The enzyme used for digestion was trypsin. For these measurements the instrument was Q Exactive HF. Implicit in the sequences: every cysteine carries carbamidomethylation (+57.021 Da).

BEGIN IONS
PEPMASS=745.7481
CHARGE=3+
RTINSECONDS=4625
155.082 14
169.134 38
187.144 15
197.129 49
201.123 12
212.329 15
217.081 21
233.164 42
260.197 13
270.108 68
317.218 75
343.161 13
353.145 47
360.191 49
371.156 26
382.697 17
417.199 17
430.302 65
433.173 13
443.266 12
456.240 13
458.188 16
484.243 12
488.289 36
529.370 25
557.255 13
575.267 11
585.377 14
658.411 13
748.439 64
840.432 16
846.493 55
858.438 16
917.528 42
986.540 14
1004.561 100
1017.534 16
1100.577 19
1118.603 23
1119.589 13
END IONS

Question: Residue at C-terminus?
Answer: K, lysine.

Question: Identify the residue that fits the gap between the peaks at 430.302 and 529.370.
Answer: Subtraction gives 99.068, which matches the residue mass of valine (V) (99.068).

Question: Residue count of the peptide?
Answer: A total of 21 residues.

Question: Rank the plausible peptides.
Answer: FLKPVYPGDTLASTSEVIGLK
Match confidence: 95%
Close rivals: none in contention

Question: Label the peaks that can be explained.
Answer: 260.197 y2 | 317.218 y3 | 430.302 y4 | 529.370 y5 | 658.411 y6 | 846.493 y8 | 1004.561 y10 | 585.377 b5 | 748.439 b6 | 1017.534 b9 | 1100.577 b10-H2O | 233.164 a2 | 155.082 int PG | 169.134 int PV-CO | 197.129 int PV | 217.081 int DT | 270.108 int PGD | 360.191 int PVY | 371.156 int PGDT | 417.199 int TSEV | 433.173 int YPGD | 484.243 int PGDTL | 488.289 int KPVY

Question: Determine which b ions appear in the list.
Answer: b5, b6 and b9.

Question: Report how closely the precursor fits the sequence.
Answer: With a calculated m/z of 745.7472, the error comes to +1.2 ppm.

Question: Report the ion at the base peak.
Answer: m/z 1004.561 represents y10, namely the last 10 residues (ASTSEVIGLK), charge 1+.